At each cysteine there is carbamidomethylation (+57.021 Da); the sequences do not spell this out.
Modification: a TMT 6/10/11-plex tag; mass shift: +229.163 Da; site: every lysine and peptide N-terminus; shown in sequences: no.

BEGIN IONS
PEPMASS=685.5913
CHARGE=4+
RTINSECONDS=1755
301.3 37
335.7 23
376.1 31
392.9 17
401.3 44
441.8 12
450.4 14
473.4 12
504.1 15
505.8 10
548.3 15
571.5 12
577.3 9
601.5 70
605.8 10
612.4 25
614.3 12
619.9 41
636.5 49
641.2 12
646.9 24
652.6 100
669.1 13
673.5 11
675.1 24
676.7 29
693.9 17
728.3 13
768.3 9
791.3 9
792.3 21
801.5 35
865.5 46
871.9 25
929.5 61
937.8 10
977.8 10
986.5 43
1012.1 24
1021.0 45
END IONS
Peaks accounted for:
  376.1 y1
  504.1 y2
  601.5 y3
  301.3 y3++
  768.3 y4
  441.8 y5++
  505.8 y6++
  548.3 b5++
  612.4 b6++
  693.9 b7++
  801.5 b9++
  865.5 b10++
  929.5 b11++
  986.5 b12++
  335.7 y4-H3PO4++
  392.9 y5-H3PO4++
  401.3 b3-H3PO4++
  728.3 b8-H2O++
  792.3 b9-H2O++
  1021.0 b13-H3PO4++
Best match: MKT[Phospho]PVQYSQQQNS[Phospho]PQK
Estimated confidence: 0.98
Molecular formula: C104[13C]12H192N27[15N]3O39P2S | Calculated monoisotopic mass: 2738.3473 Da | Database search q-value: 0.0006 | Measured neutral mass: 2738.336 Da

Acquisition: The sample was prepared from Homo sapiens. Sample conditions: strain: HEK293T; material: cells; extract: phosphopeptide enrichment (Fe-NTA); fraction: 6. Peptides were produced with trypsin as the protease. Fragment spectra were generated by CID and measured on Orbitrap Fusion Lumos. Fragments were measured at unit resolution, so match them within 0.5 m/z.